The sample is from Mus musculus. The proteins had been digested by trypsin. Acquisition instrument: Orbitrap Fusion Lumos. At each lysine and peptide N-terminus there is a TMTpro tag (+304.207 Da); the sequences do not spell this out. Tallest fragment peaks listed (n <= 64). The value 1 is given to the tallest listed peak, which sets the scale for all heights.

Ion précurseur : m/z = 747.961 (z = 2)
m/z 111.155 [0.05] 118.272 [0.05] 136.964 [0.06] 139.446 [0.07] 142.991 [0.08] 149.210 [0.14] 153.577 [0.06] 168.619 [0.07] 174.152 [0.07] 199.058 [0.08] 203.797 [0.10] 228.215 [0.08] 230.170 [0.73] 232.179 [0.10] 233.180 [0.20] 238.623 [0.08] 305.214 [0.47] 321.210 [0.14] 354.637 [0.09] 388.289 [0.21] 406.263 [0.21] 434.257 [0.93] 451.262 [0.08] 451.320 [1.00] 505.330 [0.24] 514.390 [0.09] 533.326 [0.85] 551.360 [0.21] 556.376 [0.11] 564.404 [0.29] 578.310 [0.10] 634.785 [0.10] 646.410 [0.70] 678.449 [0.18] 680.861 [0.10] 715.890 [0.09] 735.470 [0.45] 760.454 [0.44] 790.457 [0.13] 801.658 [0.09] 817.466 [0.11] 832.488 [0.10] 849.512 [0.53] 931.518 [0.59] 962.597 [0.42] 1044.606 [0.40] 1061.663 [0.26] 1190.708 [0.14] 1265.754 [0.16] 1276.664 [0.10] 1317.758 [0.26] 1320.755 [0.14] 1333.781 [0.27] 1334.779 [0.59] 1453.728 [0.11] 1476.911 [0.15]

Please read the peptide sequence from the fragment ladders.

The neutral mass is 1493.907 Da for the 2+ precursor at m/z 747.961.

The y series is read from the C-terminus and starts from water plus a proton (19.018):
y1 451.320: +432.302 = K(+304.21)
y2 564.404: +113.084 = L/I
y3 678.449: +114.045 = N
y4 735.470: +57.021 = G
y5 849.512: +114.042 = N
y6 962.597: +113.085 = L/I
y7 1061.663: +99.066 = V
From the final y ion to the whole peptide (MH+): 433.25 = E with the terminal +304.21

From the N-terminus, the b series, with one proton (1.007) as its origin:
b1 434.257: +433.250 = E with the terminal +304.21
b2 533.326: +99.069 = V
b3 646.410: +113.084 = L/I
b4 760.454: +114.044 = N
b6 931.518: +171.064 = a gap, perhaps G + N
b7 1044.606: +113.088 = L/I
MH+ minus water minus the last b ion: 432.30 = K(+304.21)

The matched peptide is EVINGNIK, calculated mass 1493.906 Da. The ladders do not distinguish L from I.

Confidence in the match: 0.99
Explained peaks: [(305.214, "cleaved tag"), (406.263, "a1"), (434.257, "b1"), (451.320, "y1"), (505.330, "a2"), (533.326, "b2"), (564.404, "y2"), (646.410, "b3"), (678.449, "y3"), (735.470, "y4"), (760.454, "b4"), (832.488, "y5-NH3"), (849.512, "y5"), (931.518, "b6"), (962.597, "y6"), (1044.606, "b7"), (1061.663, "y7")]